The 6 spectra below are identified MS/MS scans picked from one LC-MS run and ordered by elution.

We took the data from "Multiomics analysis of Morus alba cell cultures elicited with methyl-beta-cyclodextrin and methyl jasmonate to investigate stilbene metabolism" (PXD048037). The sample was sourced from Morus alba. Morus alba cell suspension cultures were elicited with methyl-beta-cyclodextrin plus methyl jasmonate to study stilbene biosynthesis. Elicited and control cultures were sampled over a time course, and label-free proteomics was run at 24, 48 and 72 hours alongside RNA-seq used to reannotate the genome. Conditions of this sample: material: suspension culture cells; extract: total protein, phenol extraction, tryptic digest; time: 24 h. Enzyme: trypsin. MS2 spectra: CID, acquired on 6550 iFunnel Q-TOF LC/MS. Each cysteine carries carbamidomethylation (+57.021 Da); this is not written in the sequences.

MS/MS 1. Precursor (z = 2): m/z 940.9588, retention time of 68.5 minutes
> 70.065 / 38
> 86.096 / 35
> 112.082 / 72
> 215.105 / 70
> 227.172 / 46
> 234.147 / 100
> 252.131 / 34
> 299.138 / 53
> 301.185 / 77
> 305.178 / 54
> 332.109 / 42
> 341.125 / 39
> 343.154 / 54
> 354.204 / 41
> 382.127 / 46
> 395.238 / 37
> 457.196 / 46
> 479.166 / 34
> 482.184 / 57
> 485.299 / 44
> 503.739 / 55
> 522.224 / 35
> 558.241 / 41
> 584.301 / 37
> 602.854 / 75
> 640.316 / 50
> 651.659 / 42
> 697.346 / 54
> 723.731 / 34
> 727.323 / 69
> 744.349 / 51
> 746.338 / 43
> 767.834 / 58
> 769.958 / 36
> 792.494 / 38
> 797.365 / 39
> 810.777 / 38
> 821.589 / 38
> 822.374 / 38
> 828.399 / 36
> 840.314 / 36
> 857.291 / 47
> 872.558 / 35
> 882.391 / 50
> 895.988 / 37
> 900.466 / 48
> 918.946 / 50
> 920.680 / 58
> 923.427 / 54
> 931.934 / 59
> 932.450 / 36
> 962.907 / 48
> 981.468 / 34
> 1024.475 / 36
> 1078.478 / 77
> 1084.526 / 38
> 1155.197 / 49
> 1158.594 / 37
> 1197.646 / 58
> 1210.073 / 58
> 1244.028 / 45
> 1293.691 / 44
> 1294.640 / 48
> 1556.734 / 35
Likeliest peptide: AGVDNTSVLQATDDFISK (prob. 90%)
Marked peaks:
> 70.065 / 38 (?)
> 86.096 / 35 (imm. L/I)
> 112.082 / 72 (?)
> 215.105 / 70 (?)
> 227.172 / 46 (?)
> 234.147 / 100 (?)
> 252.131 / 34 (?)
> 299.138 / 53 (?)
> 301.185 / 77 (?)
> 305.178 / 54 (?)
> 332.109 / 42 (?)
> 341.125 / 39 (?)
> 343.154 / 54 (b_4)
> 354.204 / 41 (?)
> 382.127 / 46 (?)
> 395.238 / 37 (?)
> 457.196 / 46 (b_5)
> 479.166 / 34 (?)
> 482.184 / 57 (?)
> 485.299 / 44 (?)
> 503.739 / 55 (y_9-H2O++)
> 522.224 / 35 (?)
> 558.241 / 41 (b_6)
> 584.301 / 37 (?)
> 602.854 / 75 (?)
> 640.316 / 50 (?)
> 651.659 / 42 (?)
> 697.346 / 54 (?)
> 723.731 / 34 (?)
> 727.323 / 69 (?)
> 744.349 / 51 (?)
> 746.338 / 43 (?)
> 767.834 / 58 (?)
> 769.958 / 36 (?)
> 792.494 / 38 (?)
> 797.365 / 39 (?)
> 810.777 / 38 (?)
> 821.589 / 38 (?)
> 822.374 / 38 (?)
> 828.399 / 36 (?)
> 840.314 / 36 (?)
> 857.291 / 47 (?)
> 872.558 / 35 (?)
> 882.391 / 50 (?)
> 895.988 / 37 (?)
> 900.466 / 48 (?)
> 918.946 / 50 (?)
> 920.680 / 58 (?)
> 923.427 / 54 (?)
> 931.934 / 59 (precursor-H2O++)
> 932.450 / 36 (?)
> 962.907 / 48 (?)
> 981.468 / 34 (?)
> 1024.475 / 36 (y_9)
> 1078.478 / 77 (?)
> 1084.526 / 38 (?)
> 1155.197 / 49 (?)
> 1158.594 / 37 (?)
> 1197.646 / 58 (?)
> 1210.073 / 58 (?)
> 1244.028 / 45 (?)
> 1293.691 / 44 (?)
> 1294.640 / 48 (?)
> 1556.734 / 35 (?)

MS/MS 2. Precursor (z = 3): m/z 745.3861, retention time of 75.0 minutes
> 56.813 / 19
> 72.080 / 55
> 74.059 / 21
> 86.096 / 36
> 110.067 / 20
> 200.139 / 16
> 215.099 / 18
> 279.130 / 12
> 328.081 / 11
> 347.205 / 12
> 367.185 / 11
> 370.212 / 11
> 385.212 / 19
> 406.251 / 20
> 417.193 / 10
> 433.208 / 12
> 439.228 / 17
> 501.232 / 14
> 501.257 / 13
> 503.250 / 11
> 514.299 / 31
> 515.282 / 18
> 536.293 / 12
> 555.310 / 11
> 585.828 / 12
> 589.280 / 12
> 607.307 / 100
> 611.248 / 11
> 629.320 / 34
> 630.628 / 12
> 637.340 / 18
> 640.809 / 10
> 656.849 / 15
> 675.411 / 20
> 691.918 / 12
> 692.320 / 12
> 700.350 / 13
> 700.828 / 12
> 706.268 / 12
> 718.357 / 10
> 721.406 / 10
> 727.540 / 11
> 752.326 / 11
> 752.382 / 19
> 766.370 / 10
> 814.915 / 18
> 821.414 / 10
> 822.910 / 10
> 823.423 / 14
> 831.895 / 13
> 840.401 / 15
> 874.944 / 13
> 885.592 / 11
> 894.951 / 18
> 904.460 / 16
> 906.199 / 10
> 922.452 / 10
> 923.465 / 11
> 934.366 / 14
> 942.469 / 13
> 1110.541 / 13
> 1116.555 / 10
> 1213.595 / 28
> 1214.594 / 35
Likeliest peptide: VDAVVAFYGVPSSELADPAQAK (prob. 90%)
Marked peaks:
> 56.813 / 19 (?)
> 72.080 / 55 (imm. V)
> 74.059 / 21 (y_1++)
> 86.096 / 36 (imm. L/I)
> 110.067 / 20 (?)
> 200.139 / 16 (y_2-H2O)
> 215.099 / 18 (b_2)
> 279.130 / 12 (?)
> 328.081 / 11 (?)
> 347.205 / 12 (?)
> 367.185 / 11 (?)
> 370.212 / 11 (?)
> 385.212 / 19 (b_4)
> 406.251 / 20 (?)
> 417.193 / 10 (internal-SSEL)
> 433.208 / 12 (?)
> 439.228 / 17 (?)
> 501.232 / 14 (?)
> 501.257 / 13 (?)
> 503.250 / 11 (?)
> 514.299 / 31 (y_5)
> 515.282 / 18 (?)
> 536.293 / 12 (?)
> 555.310 / 11 (b_6)
> 585.828 / 12 (?)
> 589.280 / 12 (?)
> 607.307 / 100 (y_12++)
> 611.248 / 11 (?)
> 629.320 / 34 (y_6)
> 630.628 / 12 (?)
> 637.340 / 18 (?)
> 640.809 / 10 (?)
> 656.849 / 15 (y_13++)
> 675.411 / 20 (?)
> 691.918 / 12 (?)
> 692.320 / 12 (?)
> 700.350 / 13 (y_7)
> 700.828 / 12 (?)
> 706.268 / 12 (?)
> 718.357 / 10 (?)
> 721.406 / 10 (?)
> 727.540 / 11 (?)
> 752.326 / 11 (?)
> 752.382 / 19 (?)
> 766.370 / 10 (?)
> 814.915 / 18 (?)
> 821.414 / 10 (?)
> 822.910 / 10 (?)
> 823.423 / 14 (?)
> 831.895 / 13 (y_16-NH3++)
> 840.401 / 15 (y_16++)
> 874.944 / 13 (?)
> 885.592 / 11 (?)
> 894.951 / 18 (?)
> 904.460 / 16 (b_9-H2O)
> 906.199 / 10 (?)
> 922.452 / 10 (b_9)
> 923.465 / 11 (?)
> 934.366 / 14 (?)
> 942.469 / 13 (y_9)
> 1110.541 / 13 (?)
> 1116.555 / 10 (y_11)
> 1213.595 / 28 (y_12)
> 1214.594 / 35 (y_12 M+1)

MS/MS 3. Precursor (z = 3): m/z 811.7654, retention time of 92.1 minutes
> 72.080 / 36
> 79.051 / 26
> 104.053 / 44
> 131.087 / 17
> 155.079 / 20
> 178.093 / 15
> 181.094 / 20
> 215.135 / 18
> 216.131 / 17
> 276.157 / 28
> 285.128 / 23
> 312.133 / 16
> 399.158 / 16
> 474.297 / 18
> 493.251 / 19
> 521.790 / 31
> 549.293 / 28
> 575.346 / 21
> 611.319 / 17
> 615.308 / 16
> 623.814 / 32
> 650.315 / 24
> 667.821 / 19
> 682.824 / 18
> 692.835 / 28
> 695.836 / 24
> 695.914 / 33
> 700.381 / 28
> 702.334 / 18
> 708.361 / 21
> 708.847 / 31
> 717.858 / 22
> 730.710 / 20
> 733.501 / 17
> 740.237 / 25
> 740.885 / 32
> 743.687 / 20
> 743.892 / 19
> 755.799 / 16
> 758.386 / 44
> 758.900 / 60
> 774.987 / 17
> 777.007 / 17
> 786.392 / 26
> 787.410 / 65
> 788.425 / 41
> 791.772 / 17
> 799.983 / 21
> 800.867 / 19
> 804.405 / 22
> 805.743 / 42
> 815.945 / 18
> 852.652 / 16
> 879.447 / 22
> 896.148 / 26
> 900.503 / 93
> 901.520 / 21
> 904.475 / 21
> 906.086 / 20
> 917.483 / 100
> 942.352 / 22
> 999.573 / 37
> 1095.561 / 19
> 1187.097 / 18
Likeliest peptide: FHSVVSFIPTMSTVLSPEVVEK (prob. 90%)
Marked peaks:
> 72.080 / 36 (imm. V)
> 79.051 / 26 (?)
> 104.053 / 44 (imm. M)
> 131.087 / 17 (?)
> 155.079 / 20 (?)
> 178.093 / 15 (?)
> 181.094 / 20 (?)
> 215.135 / 18 (?)
> 216.131 / 17 (?)
> 276.157 / 28 (y_2)
> 285.128 / 23 (?)
> 312.133 / 16 (?)
> 399.158 / 16 (?)
> 474.297 / 18 (y_4)
> 493.251 / 19 (?)
> 521.790 / 31 (?)
> 549.293 / 28 (b_10-H2O++)
> 575.346 / 21 (?)
> 611.319 / 17 (?)
> 615.308 / 16 (?)
> 623.814 / 32 (b_11++)
> 650.315 / 24 (?)
> 667.821 / 19 (?)
> 682.824 / 18 (?)
> 692.835 / 28 (?)
> 695.836 / 24 (?)
> 695.914 / 33 (?)
> 700.381 / 28 (y_6)
> 702.334 / 18 (?)
> 708.361 / 21 (?)
> 708.847 / 31 (b_13-H2O++)
> 717.858 / 22 (b_13++)
> 730.710 / 20 (?)
> 733.501 / 17 (?)
> 740.237 / 25 (?)
> 740.885 / 32 (?)
> 743.687 / 20 (?)
> 743.892 / 19 (?)
> 755.799 / 16 (?)
> 758.386 / 44 (b_14-H2O++)
> 758.900 / 60 (y_14++)
> 774.987 / 17 (?)
> 777.007 / 17 (?)
> 786.392 / 26 (b_7-H2O)
> 787.410 / 65 (y_7)
> 788.425 / 41 (?)
> 791.772 / 17 (?)
> 799.983 / 21 (?)
> 800.867 / 19 (?)
> 804.405 / 22 (b_7)
> 805.743 / 42 (?)
> 815.945 / 18 (?)
> 852.652 / 16 (?)
> 879.447 / 22 (?)
> 896.148 / 26 (?)
> 900.503 / 93 (y_8)
> 901.520 / 21 (?)
> 904.475 / 21 (?)
> 906.086 / 20 (?)
> 917.483 / 100 (b_8)
> 942.352 / 22 (?)
> 999.573 / 37 (y_9)
> 1095.561 / 19 (?)
> 1187.097 / 18 (?)

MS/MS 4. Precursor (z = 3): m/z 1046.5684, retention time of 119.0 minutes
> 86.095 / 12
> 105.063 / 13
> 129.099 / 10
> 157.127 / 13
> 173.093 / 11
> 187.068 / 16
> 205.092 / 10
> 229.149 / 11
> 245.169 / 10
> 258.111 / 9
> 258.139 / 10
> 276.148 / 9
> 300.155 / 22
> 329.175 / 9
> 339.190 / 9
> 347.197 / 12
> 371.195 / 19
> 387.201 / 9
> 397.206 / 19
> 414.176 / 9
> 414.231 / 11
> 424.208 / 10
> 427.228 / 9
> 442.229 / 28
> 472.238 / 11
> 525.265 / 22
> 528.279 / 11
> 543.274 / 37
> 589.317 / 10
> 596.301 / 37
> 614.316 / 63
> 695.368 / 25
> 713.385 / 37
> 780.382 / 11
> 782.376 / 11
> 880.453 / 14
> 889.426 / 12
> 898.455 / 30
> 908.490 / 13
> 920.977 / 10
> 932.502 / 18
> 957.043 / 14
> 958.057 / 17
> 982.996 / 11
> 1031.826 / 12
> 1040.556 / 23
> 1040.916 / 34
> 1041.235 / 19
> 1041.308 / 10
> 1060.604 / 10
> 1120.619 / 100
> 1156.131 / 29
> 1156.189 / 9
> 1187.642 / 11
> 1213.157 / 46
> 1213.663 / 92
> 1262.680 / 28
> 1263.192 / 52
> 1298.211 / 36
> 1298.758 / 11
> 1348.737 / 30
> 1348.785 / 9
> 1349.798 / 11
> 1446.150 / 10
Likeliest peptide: GELAATAVNAPMVPAEVLTELKPFVELAEK (prob. 90%)
Marked peaks:
> 86.095 / 12 (imm. L/I)
> 105.063 / 13 (?)
> 129.099 / 10 (?)
> 157.127 / 13 (?)
> 173.093 / 11 (internal-AT)
> 187.068 / 16 (b_2)
> 205.092 / 10 (?)
> 229.149 / 11 (?)
> 245.169 / 10 (?)
> 258.111 / 9 (?)
> 258.139 / 10 (?)
> 276.148 / 9 (?)
> 300.155 / 22 (b_3)
> 329.175 / 9 (?)
> 339.190 / 9 (?)
> 347.197 / 12 (y_3)
> 371.195 / 19 (b_4)
> 387.201 / 9 (?)
> 397.206 / 19 (internal-VPAE)
> 414.176 / 9 (?)
> 414.231 / 11 (?)
> 424.208 / 10 (?)
> 427.228 / 9 (?)
> 442.229 / 28 (b_5)
> 472.238 / 11 (?)
> 525.265 / 22 (b_6-H2O)
> 528.279 / 11 (?)
> 543.274 / 37 (b_6)
> 589.317 / 10 (y_5)
> 596.301 / 37 (b_7-H2O)
> 614.316 / 63 (b_7)
> 695.368 / 25 (b_8-H2O)
> 713.385 / 37 (b_8)
> 780.382 / 11 (?)
> 782.376 / 11 (?)
> 880.453 / 14 (b_10-H2O)
> 889.426 / 12 (?)
> 898.455 / 30 (b_10)
> 908.490 / 13 (?)
> 920.977 / 10 (?)
> 932.502 / 18 (y_8)
> 957.043 / 14 (y_17++)
> 958.057 / 17 (?)
> 982.996 / 11 (?)
> 1031.826 / 12 (?)
> 1040.556 / 23 (precursor-H2O+++)
> 1040.916 / 34 (?)
> 1041.235 / 19 (?)
> 1041.308 / 10 (?)
> 1060.604 / 10 (y_9)
> 1120.619 / 100 (y_20++)
> 1156.131 / 29 (y_21++)
> 1156.189 / 9 (?)
> 1187.642 / 11 (?)
> 1213.157 / 46 (y_22++)
> 1213.663 / 92 (y_22++ M+1)
> 1262.680 / 28 (y_23++)
> 1263.192 / 52 (y_23++ M+1)
> 1298.211 / 36 (y_24++)
> 1298.758 / 11 (?)
> 1348.737 / 30 (y_25++)
> 1348.785 / 9 (?)
> 1349.798 / 11 (?)
> 1446.150 / 10 (?)

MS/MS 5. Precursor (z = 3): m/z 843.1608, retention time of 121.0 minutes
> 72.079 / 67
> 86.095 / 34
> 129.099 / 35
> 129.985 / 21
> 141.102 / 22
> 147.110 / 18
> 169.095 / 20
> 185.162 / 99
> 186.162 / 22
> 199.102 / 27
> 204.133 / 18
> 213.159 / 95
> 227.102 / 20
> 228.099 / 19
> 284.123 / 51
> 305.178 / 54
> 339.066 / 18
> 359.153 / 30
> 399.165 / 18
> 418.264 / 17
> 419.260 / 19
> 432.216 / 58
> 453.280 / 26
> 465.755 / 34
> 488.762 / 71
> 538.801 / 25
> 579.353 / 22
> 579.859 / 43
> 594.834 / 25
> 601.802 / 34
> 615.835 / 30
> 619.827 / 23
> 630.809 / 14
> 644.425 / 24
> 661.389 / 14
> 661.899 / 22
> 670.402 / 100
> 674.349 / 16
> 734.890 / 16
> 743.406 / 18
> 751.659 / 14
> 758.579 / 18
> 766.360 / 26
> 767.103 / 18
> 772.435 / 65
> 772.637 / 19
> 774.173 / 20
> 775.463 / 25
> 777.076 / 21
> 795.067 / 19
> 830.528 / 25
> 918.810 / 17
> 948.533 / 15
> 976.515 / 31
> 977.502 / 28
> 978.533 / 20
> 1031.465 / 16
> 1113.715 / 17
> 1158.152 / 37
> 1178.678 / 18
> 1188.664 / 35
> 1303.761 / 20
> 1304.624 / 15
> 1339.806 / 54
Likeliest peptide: VLPAAKPDGEPLPEGLLWLLLTGK (prob. 90%)
Marked peaks:
> 72.079 / 67 (imm. V)
> 86.095 / 34 (imm. L/I)
> 129.099 / 35 (?)
> 129.985 / 21 (?)
> 141.102 / 22 (internal-PA-CO)
> 147.110 / 18 (y_1)
> 169.095 / 20 (internal-PA)
> 185.162 / 99 (a_2)
> 186.162 / 22 (?)
> 199.102 / 27 (?)
> 204.133 / 18 (y_2)
> 213.159 / 95 (b_2)
> 227.102 / 20 (internal-EP)
> 228.099 / 19 (?)
> 284.123 / 51 (internal-GEP)
> 305.178 / 54 (y_3)
> 339.066 / 18 (?)
> 359.153 / 30 (?)
> 399.165 / 18 (?)
> 418.264 / 17 (y_4)
> 419.260 / 19 (?)
> 432.216 / 58 (?)
> 453.280 / 26 (?)
> 465.755 / 34 (?)
> 488.762 / 71 (?)
> 538.801 / 25 (?)
> 579.353 / 22 (?)
> 579.859 / 43 (?)
> 594.834 / 25 (b_12++)
> 601.802 / 34 (?)
> 615.835 / 30 (?)
> 619.827 / 23 (?)
> 630.809 / 14 (?)
> 644.425 / 24 (y_6)
> 661.389 / 14 (y_12-H2O++)
> 661.899 / 22 (y_12-NH3++)
> 670.402 / 100 (y_12++)
> 674.349 / 16 (?)
> 734.890 / 16 (?)
> 743.406 / 18 (?)
> 751.659 / 14 (?)
> 758.579 / 18 (?)
> 766.360 / 26 (?)
> 767.103 / 18 (?)
> 772.435 / 65 (y_22+++)
> 772.637 / 19 (?)
> 774.173 / 20 (?)
> 775.463 / 25 (y_14++)
> 777.076 / 21 (?)
> 795.067 / 19 (?)
> 830.528 / 25 (y_7)
> 918.810 / 17 (?)
> 948.533 / 15 (?)
> 976.515 / 31 (?)
> 977.502 / 28 (?)
> 978.533 / 20 (b_10)
> 1031.465 / 16 (?)
> 1113.715 / 17 (y_10)
> 1158.152 / 37 (y_22++)
> 1178.678 / 18 (?)
> 1188.664 / 35 (b_12)
> 1303.761 / 20 (?)
> 1304.624 / 15 (?)
> 1339.806 / 54 (y_12)

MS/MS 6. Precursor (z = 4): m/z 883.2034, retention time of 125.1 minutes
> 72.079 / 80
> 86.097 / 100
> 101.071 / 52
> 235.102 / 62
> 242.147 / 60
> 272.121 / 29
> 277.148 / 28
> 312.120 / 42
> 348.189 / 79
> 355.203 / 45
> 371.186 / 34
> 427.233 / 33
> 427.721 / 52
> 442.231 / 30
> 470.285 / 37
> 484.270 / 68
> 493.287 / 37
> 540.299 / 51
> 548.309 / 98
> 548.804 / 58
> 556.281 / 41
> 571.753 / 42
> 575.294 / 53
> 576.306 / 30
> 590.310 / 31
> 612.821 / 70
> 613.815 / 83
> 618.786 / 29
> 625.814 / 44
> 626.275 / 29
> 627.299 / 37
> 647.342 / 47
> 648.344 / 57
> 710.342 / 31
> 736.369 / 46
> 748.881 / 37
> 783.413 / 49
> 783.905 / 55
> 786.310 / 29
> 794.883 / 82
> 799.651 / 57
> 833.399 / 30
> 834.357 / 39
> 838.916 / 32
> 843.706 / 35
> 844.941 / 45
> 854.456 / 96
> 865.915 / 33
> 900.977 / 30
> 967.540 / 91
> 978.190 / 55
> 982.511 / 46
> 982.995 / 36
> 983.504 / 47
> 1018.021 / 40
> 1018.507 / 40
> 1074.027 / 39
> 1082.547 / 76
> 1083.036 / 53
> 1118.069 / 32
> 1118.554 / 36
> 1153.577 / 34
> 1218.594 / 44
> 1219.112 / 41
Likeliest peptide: FQSHAVLALQEAAEAYLVGLFEDTNLCAIHAK (prob. 90%)
Marked peaks:
> 72.079 / 80 (imm. V)
> 86.097 / 100 (imm. L/I)
> 101.071 / 52 (imm. Q)
> 235.102 / 62 (?)
> 242.147 / 60 (?)
> 272.121 / 29 (?)
> 277.148 / 28 (?)
> 312.120 / 42 (?)
> 348.189 / 79 (?)
> 355.203 / 45 (y_3)
> 371.186 / 34 (?)
> 427.233 / 33 (?)
> 427.721 / 52 (b_8++)
> 442.231 / 30 (internal-ALQE)
> 470.285 / 37 (?)
> 484.270 / 68 (b_9++)
> 493.287 / 37 (?)
> 540.299 / 51 (?)
> 548.309 / 98 (b_10++)
> 548.804 / 58 (?)
> 556.281 / 41 (?)
> 571.753 / 42 (?)
> 575.294 / 53 (?)
> 576.306 / 30 (?)
> 590.310 / 31 (?)
> 612.821 / 70 (b_11++)
> 613.815 / 83 (?)
> 618.786 / 29 (?)
> 625.814 / 44 (?)
> 626.275 / 29 (?)
> 627.299 / 37 (y_11-H2O++)
> 647.342 / 47 (?)
> 648.344 / 57 (b_12++)
> 710.342 / 31 (?)
> 736.369 / 46 (?)
> 748.881 / 37 (?)
> 783.413 / 49 (b_7)
> 783.905 / 55 (b_15++)
> 786.310 / 29 (?)
> 794.883 / 82 (y_14++)
> 799.651 / 57 (?)
> 833.399 / 30 (?)
> 834.357 / 39 (?)
> 838.916 / 32 (?)
> 843.706 / 35 (?)
> 844.941 / 45 (?)
> 854.456 / 96 (b_8)
> 865.915 / 33 (?)
> 900.977 / 30 (y_16++)
> 967.540 / 91 (b_9)
> 978.190 / 55 (?)
> 982.511 / 46 (y_17++)
> 982.995 / 36 (?)
> 983.504 / 47 (?)
> 1018.021 / 40 (y_18++)
> 1018.507 / 40 (?)
> 1074.027 / 39 (y_19-NH3++)
> 1082.547 / 76 (y_19++)
> 1083.036 / 53 (?)
> 1118.069 / 32 (y_20++)
> 1118.554 / 36 (?)
> 1153.577 / 34 (y_21++)
> 1218.594 / 44 (?)
> 1219.112 / 41 (?)